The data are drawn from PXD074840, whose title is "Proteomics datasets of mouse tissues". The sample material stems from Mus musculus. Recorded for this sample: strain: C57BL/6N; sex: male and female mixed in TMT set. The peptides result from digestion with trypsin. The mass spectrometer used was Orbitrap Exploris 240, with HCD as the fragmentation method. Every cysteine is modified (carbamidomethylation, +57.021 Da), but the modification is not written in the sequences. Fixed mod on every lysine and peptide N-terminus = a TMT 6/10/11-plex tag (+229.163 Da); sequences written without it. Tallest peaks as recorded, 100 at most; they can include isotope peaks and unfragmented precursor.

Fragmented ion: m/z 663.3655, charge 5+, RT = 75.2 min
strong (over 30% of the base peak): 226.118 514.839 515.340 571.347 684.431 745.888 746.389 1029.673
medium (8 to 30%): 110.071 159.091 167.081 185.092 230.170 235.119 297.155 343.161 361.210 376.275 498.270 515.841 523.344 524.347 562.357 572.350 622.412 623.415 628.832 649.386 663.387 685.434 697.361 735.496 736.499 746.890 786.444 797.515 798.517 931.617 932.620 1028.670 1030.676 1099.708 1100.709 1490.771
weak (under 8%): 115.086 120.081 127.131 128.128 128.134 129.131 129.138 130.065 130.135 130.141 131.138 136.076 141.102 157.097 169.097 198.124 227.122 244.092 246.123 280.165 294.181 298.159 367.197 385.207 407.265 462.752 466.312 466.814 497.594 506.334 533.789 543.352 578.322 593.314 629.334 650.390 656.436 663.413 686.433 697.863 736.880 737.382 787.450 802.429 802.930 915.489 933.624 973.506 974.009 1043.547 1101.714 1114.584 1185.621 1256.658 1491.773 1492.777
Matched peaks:
376.275	y1 +K
562.357	y2 +W
649.386	y3 +S
786.444	y4 +H
915.489	y5 +E
1043.547	y6 +Q
1114.584	y7 +A
1185.621	y8 +A
593.314	y8^2
1256.658	y9 +A
628.832	y9^2
697.361	y10^2 +H
1490.771	y11 +P
745.888	y11^2
497.594	y11^3
802.429	y12^2 +I
973.506	y16^2
361.210	b1 +M
571.347	b3 +PI
684.431	b4 +L
797.515	b5 +I
736.880	y11-H2O^2
543.352	a3
656.436	a4
244.092	GGE internal
343.161	GGEV internal
385.207	PSLS internal
110.071	Imm-H
159.091	Imm-W
230.170	cleaved tag
127.131	reporter ion
128.128	reporter ion
128.134	reporter ion
129.131	reporter ion
129.138	reporter ion
130.135	reporter ion
130.141	reporter ion
131.138	reporter ion
572.350	b3 M+1
629.334	y9^2 M+1
650.390	y3 M+1
685.434	b4 M+1
686.433	b4 M+2
697.863	y10^2 M+1
737.382	y11-H2O^2 M+1
746.389	y11^2 M+1
746.890	y11^2 M+2
787.450	y4 M+1
798.517	b5 M+1
802.930	y12^2 M+1
974.009	y16^2 M+1
1491.773	y11 M+1
1492.777	y11 M+2
Sequence: MPILIPSLSWGGEVIPHAAAQEHSWK, probability 99%
Modified residues: only the fixed ones
Formula: C148[13C]8H240N36[15N]2O39S
Precursor error: +0.5 ppm
Neutral mass: 3311.791 Da
Residues the ladder does not order: P2-I3, P6-W10, G11-V14